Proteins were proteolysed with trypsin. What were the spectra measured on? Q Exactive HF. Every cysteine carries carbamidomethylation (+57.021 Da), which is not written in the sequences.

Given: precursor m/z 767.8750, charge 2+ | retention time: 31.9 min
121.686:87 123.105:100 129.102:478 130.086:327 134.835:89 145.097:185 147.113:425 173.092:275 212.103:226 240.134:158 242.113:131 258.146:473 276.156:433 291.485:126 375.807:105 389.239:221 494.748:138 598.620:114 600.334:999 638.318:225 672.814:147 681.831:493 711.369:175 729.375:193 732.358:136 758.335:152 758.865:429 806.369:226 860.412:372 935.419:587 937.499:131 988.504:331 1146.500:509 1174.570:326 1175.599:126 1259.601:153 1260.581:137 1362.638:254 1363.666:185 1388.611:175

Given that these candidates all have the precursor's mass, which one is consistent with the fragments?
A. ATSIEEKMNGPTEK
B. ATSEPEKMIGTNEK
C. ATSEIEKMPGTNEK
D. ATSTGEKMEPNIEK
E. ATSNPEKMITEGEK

Choice D, ATSTGEKMEPNIEK. Matched b and y ion counts: 9 for A, 9 for B, 9 for C, 18 for D and 9 for E.

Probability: 99%
Matched peaks:
  147.11 y1+
  276.16 y2+
  389.24 y3+
  600.33 y5+
  729.38 y6+
  860.41 y7+
  988.50 y8+
  1174.57 y10+
  638.32 y11++
  1362.64 y12+
  681.83 y12++
  732.36 y13++
  173.09 b2+
  806.37 b8+
  935.42 b9+
  1146.50 b11+
  1259.60 b12+
  1388.61 b13+
  129.10 y1-H2O+
  130.09 y1-NH3+
  258.15 y2-H2O+
  711.37 y6-H2O+
  672.81 y12-H2O++
  242.11 b3-H2O+
  145.10 a2+
  758.87 precursor-H2O++
  212.10 PN internal